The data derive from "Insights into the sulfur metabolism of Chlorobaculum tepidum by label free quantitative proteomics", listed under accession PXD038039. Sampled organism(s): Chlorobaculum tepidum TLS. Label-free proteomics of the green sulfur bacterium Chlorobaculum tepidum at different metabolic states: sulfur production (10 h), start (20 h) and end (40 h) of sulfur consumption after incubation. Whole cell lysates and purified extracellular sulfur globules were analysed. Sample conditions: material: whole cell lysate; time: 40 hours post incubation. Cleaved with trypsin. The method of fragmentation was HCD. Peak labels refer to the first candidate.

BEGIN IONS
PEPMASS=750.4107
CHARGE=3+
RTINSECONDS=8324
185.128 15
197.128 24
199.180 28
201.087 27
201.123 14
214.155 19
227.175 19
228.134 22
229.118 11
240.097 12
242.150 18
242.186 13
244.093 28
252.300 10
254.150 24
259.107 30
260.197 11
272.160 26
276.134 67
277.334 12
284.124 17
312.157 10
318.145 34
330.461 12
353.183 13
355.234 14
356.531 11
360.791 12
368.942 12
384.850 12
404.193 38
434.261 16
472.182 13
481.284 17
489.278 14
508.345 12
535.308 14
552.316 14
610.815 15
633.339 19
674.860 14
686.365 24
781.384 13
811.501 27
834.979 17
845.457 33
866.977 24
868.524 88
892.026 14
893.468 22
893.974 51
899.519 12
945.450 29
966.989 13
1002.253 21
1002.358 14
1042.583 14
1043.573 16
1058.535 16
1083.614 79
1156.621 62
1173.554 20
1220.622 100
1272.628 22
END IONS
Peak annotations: {"y4": 434.26, "y5": 535.31, "y11": 1220.62, "y11++": 610.82, "y12++": 674.86, "y16++": 866.98, "b2": 276.13, "b3": 404.19, "y11-CH4SO": 1156.62, "y16-CH4SO++": 834.98, "y19-H2O++": 1042.58, "b2-NH3": 259.11, "internal-LAS-H2O": 254.15, "internal-LAS": 272.16, "internal-PVD": 312.16, "internal-QLL": 355.23}
ID: FQQLLASIKPVDM[Oxidation]NLTSTVK
Chance of being right: 90%
Modifications: oxidation on M13; Elemental formula: C100H169N25O31S; Precursor mass error: -1.5 ppm; Intensity explained: 33%; Bonds covered: 7 of 19; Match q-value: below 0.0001; Observed mass: 2248.210 Da; Order not fixed by the main ion series: F1-Q2, L5-I8, P10-L15, S17-K20